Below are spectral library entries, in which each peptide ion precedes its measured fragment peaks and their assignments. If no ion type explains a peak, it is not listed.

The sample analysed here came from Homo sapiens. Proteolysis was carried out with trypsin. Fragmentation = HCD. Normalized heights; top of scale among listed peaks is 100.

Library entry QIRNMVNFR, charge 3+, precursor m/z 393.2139
104.05 : 21 [M immonium]; 112.09 : 6 [R-NH3 immonium]; 120.08 : 20 [F immonium]; 158.09 : 6 [y1-NH3]; 175.12 : 30 [y1];
214.16 : 3 [a2]; 234.12 : 10 [int(NF-CO)]; 247.65 : 10 [b4-H2O 2+]; 262.12 : 4 [int(NF)]; 305.16 : 7 [y2-NH3];
313.17 : 9 [b5-H2O 2+]; 322.19 : 15 [y2]; 381.23 : 5 [b3-NH3]; 387.21 : 59 [precursor-H2O 3+]; 419.20 : 19 [y3-NH3];
419.72 : 5 [b7-H2O 2+]; 436.23 : 100 [y3]; 460.23 : 5 [y7-NH3 2+]; 468.75 : 14 [y7 2+]; 494.28 : 4 [b4-H2O];
495.27 : 77 [b4-NH3]; 512.29 : 17 [b4]; 525.29 : 15 [y8 2+]; 535.30 : 28 [y4]; 615.34 : 9 [a5];
625.32 : 6 [b5-H2O]; 626.31 : 33 [b5-NH3]; 643.33 : 12 [b5]; 666.34 : 5 [y5]; 780.38 : 4 [y6]
Est. probability: 99%

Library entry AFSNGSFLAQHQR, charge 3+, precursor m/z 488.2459
101.07 : 2 [Q immonium]; 110.07 : 6 [H immonium]; 120.08 : 100 [F immonium]; 175.12 : 6 [y1]; 191.12 : 64 [a2];
202.08 : 6 [int(SN)]; 207.11 : 2 [int(FS-CO)]; 219.11 : 17 [b2]; 235.11 : 2 [int(FS)]; 259.10 : 2 [int(SNG)];
303.18 : 8 [y2]; 306.15 : 2 [b3]; 376.71 : 2 [y6 2+]; 440.24 : 12 [y3]; 450.25 : 7 [y7 2+];
493.76 : 3 [y8 2+]; 522.27 : 20 [y9 2+]; 568.29 : 19 [y4]; 570.78 : 3 [y10-NH3 2+]; 579.30 : 10 [y10 2+];
613.80 : 8 [y11-H2O 2+]; 614.30 : 14 [y11-NH3 2+]; 622.30 : 2 [y5-NH3]; 622.81 : 47 [y11 2+]; 639.33 : 37 [y5];
735.39 : 2 [y6-NH3]; 752.42 : 19 [y6]; 899.49 : 17 [y7]; 986.51 : 6 [y8]; 1043.53 : 9 [y9]
Est. probability: 99%